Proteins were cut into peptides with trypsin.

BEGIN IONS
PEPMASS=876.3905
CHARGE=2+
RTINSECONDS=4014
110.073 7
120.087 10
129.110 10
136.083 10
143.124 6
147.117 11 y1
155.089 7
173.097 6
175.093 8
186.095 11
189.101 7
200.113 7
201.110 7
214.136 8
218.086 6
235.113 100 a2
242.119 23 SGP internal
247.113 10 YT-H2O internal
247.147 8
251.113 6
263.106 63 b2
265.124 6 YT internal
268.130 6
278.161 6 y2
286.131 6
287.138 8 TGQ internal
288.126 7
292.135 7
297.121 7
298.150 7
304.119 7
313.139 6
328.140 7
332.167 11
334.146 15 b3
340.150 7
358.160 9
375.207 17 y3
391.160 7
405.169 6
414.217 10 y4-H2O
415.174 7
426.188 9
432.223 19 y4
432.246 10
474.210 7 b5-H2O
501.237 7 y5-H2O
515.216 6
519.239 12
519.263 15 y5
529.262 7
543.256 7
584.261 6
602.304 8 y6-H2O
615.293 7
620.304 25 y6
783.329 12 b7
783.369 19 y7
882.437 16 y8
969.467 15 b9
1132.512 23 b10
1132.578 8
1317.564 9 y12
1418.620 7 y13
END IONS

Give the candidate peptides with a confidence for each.
DFATGQYSVYTSGPMK - almost certain

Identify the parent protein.
Ligand-gated channel (fecA_1, A0A377RNX1, Helicobacter pylori), residues 627 to 642 (not unique: other genes encoding it, 28).

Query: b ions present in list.
b2, b3, b7, b9 and b10.

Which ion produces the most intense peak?
That peak, m/z 235.113, is a2: the first 2 residues (DF), charge 1+, minus CO.